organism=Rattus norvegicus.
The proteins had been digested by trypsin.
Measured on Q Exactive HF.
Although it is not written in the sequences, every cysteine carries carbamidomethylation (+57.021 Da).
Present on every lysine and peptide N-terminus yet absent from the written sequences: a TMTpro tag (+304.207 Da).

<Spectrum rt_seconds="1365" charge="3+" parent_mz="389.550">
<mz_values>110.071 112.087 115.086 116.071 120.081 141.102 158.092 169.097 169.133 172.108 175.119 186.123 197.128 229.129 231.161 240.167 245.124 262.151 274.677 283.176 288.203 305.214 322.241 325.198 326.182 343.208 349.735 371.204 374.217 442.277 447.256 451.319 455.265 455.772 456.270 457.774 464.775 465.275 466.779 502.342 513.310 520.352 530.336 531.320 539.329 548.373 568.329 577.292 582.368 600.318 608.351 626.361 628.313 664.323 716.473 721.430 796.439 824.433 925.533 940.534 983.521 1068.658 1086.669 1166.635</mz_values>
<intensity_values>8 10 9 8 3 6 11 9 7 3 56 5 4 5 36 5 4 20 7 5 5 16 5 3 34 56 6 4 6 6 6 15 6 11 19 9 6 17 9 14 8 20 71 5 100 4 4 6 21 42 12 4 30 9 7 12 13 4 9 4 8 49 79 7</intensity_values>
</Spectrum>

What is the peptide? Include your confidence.
1. RS(ph)PVPAR | 99%

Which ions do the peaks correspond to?
| m/z | ion |
|---|---|
| 112.09 | Imm-R-NH3 |
| 141.10 | internal PA-CO |
| 158.09 | y1-NH3 |
| 169.10 | internal PA |
| 169.13 | internal PV-CO |
| 172.11 | y3++ |
| 175.12 | y1 |
| 197.13 | internal PV |
| 229.13 | y2-NH3 |
| 231.16 | b1++ |
| 305.21 | whole tag |
| 325.20 | y3-H2O |
| 326.18 | y3-NH3 |
| 343.21 | y3 |
| 442.28 | y4 |
| 530.34 | b2-H3PO4 |
| 539.33 | y5 |
| 600.32 | a2 |
| 608.35 | y6-H3PO4 |
| 628.31 | b2 |
| 796.44 | a4 |
| 824.43 | b4 |
| 1166.64 | precursor |

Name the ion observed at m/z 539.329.
m/z 539.329 = y5; the last 5 residues (PVPAR), charge 1+.

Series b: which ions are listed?
b1, b2 and b4.